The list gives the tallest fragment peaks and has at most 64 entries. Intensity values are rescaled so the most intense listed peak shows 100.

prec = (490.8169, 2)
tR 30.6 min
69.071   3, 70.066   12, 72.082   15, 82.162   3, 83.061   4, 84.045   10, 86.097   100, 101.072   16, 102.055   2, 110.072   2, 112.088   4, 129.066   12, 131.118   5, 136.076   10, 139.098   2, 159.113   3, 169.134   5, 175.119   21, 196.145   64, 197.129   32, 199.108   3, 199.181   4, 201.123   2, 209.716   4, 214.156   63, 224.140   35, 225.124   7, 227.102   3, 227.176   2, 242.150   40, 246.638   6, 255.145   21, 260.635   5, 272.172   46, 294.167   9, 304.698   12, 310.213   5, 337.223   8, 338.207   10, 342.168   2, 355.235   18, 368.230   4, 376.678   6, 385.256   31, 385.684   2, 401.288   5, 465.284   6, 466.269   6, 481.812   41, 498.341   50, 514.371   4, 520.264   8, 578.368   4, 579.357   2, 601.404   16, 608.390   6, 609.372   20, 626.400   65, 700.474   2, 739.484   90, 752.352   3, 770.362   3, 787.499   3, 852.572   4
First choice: QIIQLLPR 99%
Mods: none; Mass error: +1.4 ppm; Bond coverage: 7 of 7; Order not shown by the fragments: none
Peak identities: imm(P) (70.066); imm(Q-NH3) (84.045); imm(L/I) (86.097); a1 (101.072); imm(R-NH3) (112.088); y1 (175.119); internal-II-CO (199.181); a2 (214.156); b2-H2O (224.140); b2-NH3 (225.124); internal-II (227.176); b2 (242.150); y2-NH3 (255.145); y2 (272.172); b3-H2O (337.223); b3-NH3 (338.207); b3 (355.235); y3-NH3 (368.230); y3 (385.256); b4-H2O (465.284); b4-NH3 (466.269); p-H2O^2+ (481.812); y4 (498.341); b5-H2O (578.368); b5-NH3 (579.357); y5-NH3 (609.372); y5 (626.400); y6 (739.484); y7 (852.572)
Likely co-fragmented peptide: RHPEYSVSLLLR/3 at m/z 490.61, with b2 (294.167); y3 (401.288); y4 (514.371); b4 (520.264); y5 (601.404); y6 (700.474); b6 (770.362)

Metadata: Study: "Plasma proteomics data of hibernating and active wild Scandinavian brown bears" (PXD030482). Material from Ursus arctos arctos was analysed. Sample conditions: material: blood plasma (EDTA); extract: 50K MWCO filter permeate. The protease used was trypsin. Tandem mass spectra were obtained on Q Exactive HF by means of HCD fragmentation.